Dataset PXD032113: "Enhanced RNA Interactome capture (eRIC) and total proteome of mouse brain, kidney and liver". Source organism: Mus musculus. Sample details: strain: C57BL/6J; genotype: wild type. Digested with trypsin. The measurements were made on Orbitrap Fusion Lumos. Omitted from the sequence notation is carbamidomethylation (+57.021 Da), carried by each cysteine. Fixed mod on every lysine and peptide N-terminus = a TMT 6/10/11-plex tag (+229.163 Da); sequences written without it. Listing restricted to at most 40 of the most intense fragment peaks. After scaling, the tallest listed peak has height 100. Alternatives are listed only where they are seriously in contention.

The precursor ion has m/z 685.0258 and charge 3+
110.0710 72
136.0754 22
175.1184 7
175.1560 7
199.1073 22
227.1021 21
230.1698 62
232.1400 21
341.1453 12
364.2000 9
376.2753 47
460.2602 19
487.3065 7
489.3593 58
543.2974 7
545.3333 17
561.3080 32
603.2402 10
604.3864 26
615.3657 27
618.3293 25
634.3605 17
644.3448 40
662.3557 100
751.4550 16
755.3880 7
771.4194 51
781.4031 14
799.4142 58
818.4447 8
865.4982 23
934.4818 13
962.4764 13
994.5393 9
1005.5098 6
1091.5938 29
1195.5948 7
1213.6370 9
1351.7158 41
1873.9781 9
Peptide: TETTHYPENFDLK, 0.99
Modified residues: only the fixed ones
Molecular formula: C87[13C]8H143N19[15N]2O29
Backbone bonds with an ion: 11 of 12
From protein: DNA topoisomerase 3-beta-1 (Top3b, Q9Z321)
Position in protein: 339-351
Marked peaks:
110.0710 72 immonium H
136.0754 22 immonium Y
175.1184 7 unassigned
175.1560 7 unassigned
199.1073 22 int. PE-CO
227.1021 21 int. PE
230.1698 62 cleaved tag
232.1400 21 unassigned
341.1453 12 int. PEN
364.2000 9 unassigned
376.2753 47 y1
460.2602 19 b2
487.3065 7 unassigned
489.3593 58 y2
543.2974 7 b3-H2O
545.3333 17 unassigned
561.3080 32 b3
603.2402 10 int. PENFD
604.3864 26 y3
615.3657 27 unassigned
618.3293 25 unassigned
634.3605 17 a4
644.3448 40 b4-H2O
662.3557 100 b4
751.4550 16 y4
755.3880 7 unassigned
771.4194 51 a5
781.4031 14 b5-H2O
799.4142 58 b5
818.4447 8 unassigned
865.4982 23 y5
934.4818 13 a6
962.4764 13 b6
994.5393 9 y6
1005.5098 6 unassigned
1091.5938 29 y7
1195.5948 7 unassigned
1213.6370 9 unassigned
1351.7158 41 unassigned
1873.9781 9 unassigned